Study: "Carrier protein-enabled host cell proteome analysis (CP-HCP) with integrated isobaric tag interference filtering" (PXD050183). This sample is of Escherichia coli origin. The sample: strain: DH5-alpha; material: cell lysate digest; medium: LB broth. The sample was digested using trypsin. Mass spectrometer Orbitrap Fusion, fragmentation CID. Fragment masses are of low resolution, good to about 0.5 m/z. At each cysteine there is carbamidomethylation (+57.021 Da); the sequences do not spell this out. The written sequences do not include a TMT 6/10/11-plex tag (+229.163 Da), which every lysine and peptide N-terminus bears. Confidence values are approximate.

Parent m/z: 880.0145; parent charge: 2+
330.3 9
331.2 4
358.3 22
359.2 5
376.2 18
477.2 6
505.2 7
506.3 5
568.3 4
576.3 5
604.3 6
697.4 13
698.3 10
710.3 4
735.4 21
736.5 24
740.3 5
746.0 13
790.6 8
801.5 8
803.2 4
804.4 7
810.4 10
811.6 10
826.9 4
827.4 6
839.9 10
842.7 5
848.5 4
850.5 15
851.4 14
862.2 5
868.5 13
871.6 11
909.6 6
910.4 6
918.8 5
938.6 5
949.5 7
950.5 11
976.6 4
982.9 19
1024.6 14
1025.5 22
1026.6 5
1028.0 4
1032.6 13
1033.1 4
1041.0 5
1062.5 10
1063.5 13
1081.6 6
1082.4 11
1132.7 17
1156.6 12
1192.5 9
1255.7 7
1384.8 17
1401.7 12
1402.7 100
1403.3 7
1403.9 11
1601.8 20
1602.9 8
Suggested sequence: QPLELVDMVEK
Estimated confidence: confident
Next best: n/a
PTMs: only the fixed ones
Elemental formula: C73[13C]8H137N15[15N]2O23S
Theoretical neutral mass: 1758.0003 Da
Matched intensity: 27%
Bond coverage: 9 of 10
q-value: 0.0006
From protein: Small ribosomal subunit protein uS9 (rpsI, P0A7X5)
Residues whose order the peaks leave open: P2-L3
Assignments: a1 = 330.3, b1 = 358.3, y1 = 376.2, y2 = 505.2, b3 = 568.3, y3 = 604.3, b4 = 697.4, y4 = 735.4, b5 = 810.4, y5 = 850.5, b6 = 909.6, y6 = 949.5, b7 = 1024.6, y7 = 1062.5, y10-NH3 = 1384.8, y10 = 1401.7